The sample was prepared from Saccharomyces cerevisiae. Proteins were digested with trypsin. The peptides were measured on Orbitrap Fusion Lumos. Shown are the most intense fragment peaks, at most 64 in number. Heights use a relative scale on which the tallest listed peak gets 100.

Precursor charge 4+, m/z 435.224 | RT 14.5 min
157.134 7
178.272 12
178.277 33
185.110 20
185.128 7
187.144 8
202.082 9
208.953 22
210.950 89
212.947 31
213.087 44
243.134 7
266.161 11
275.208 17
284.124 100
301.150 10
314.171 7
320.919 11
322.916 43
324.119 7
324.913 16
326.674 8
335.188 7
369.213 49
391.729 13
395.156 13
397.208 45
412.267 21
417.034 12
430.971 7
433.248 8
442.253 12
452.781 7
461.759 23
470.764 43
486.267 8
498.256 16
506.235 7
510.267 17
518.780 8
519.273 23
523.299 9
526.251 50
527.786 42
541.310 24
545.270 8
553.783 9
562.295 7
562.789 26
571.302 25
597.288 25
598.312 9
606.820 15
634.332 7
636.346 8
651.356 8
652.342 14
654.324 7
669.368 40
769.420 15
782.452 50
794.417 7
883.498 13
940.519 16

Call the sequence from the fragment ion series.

Converting the precursor at m/z 435.224 (4+) to neutral mass gives 1736.867 Da.

y series, C-terminal end first, starting from the mass of water plus a proton (19.018):
y2 275.208: +256.190 = perhaps K + K
y3 412.267: +137.059 = H
y4 541.310: +129.043 = E
y5 669.368: +128.058 = Q
y6 782.452: +113.084 = L/I
y7 883.498: +101.046 = T
y8 940.519: +57.021 = G
Interval from the last y ion to the full peptide (MH+): 797.36 = a stretch of undetermined residues

Beginning at a proton (1.007), read the b ions from the N-terminus:
b2 213.087: +212.080 = a gap that fits D + P (order open)
b3 284.124: +71.037 = A
b4 397.208: +113.084 = L/I
b5 526.251: +129.043 = E
b6 597.288: +71.037 = A

From b 597.288, y 940.519 and the neutral mass: 201.07 = a gap that fits N + S (order open)

Sequence with mass gaps: {212.080}ALEA{201.07}GTLQEH{256.190}. Leu and Ile weigh the same, so both are written L.

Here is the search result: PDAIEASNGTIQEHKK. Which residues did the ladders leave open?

PD accounts for the 212.080 gap (calc. 212.080).
SN accounts for the 201.07 gap (calc. 201.075).
KK accounts for the 256.190 gap (calc. 256.190).
Calculated mass 1736.869 Da; observed 1736.867 Da.

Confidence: 99%
Ion assignments: 157.134 is int AI-CO | 185.128 is int AI | 202.082 is int SN | 213.087 is b2 | 243.134 is int IE | 266.161 is int HK | 275.208 is y2 | 284.124 is b3 | 314.171 is int AIE | 326.674 is y5-NH3^2 | 335.188 is y5^2 | 369.213 is a4 | 391.729 is y6^2 | 397.208 is b4 | 412.267 is y3 | 430.971 is prec-NH3^4 | 433.248 is y7-H2O^2 | 442.253 is y7^2 | 461.759 is y8-H2O^2 | 470.764 is y8^2 | 498.256 is a5 | 518.780 is y9-H2O^2 | 519.273 is y9-NH3^2 | 523.299 is y4-H2O | 526.251 is b5 | 527.786 is y9^2 | 541.310 is y4 | 562.295 is y10-H2O^2 | 562.789 is y10-NH3^2 | 571.302 is y10^2 | 597.288 is b6 | 598.312 is y11-NH3^2 | 606.820 is y11^2 | 651.356 is y5-H2O | 652.342 is y5-NH3 | 669.368 is y5 | 782.452 is y6 | 883.498 is y7 | 940.519 is y8